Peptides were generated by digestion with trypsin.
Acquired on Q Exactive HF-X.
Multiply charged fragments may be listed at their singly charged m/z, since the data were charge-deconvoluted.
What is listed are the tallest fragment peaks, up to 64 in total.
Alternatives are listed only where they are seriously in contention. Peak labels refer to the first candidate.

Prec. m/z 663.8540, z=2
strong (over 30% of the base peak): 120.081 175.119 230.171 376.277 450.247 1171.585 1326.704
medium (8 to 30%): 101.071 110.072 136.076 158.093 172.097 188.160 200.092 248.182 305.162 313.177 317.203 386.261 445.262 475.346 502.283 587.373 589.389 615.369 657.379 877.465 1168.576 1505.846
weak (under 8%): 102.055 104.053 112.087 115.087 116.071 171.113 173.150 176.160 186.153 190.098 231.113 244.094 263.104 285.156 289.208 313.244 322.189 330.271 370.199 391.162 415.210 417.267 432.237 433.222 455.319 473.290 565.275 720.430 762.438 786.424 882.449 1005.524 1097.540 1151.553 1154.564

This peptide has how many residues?
9 residues in total.

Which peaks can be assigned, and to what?
imm. Q = 101.071, imm. R-NH3 = 112.087, imm. F = 120.081, y1-NH3 = 158.093, y1 = 175.119, cleaved tag = 230.171, a1 = 289.208, y2-NH3 = 305.162, b1 = 317.203, y2 = 322.189, internal-FDQ = 391.162, a2 = 417.267, y3-H2O = 432.237, y3-NH3 = 433.222, b2 = 445.262, y3 = 450.247, b3 = 502.283, y4 = 565.275, a4 = 587.373, b4 = 615.369, b5 = 762.438, b6 = 877.465, y7 = 882.449, b7 = 1005.524, precursor = 1326.704

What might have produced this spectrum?
[TMT6plex]-SQGLFDQFR - 0.99

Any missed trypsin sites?
None were missed.

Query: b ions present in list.
b1, b2, b3, b4, b5, b6 and b7.

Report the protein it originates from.
Biorientation of chromosomes in cell division protein 1-like 1 (BOD1L1, Q8NFC6), residues 63 to 71.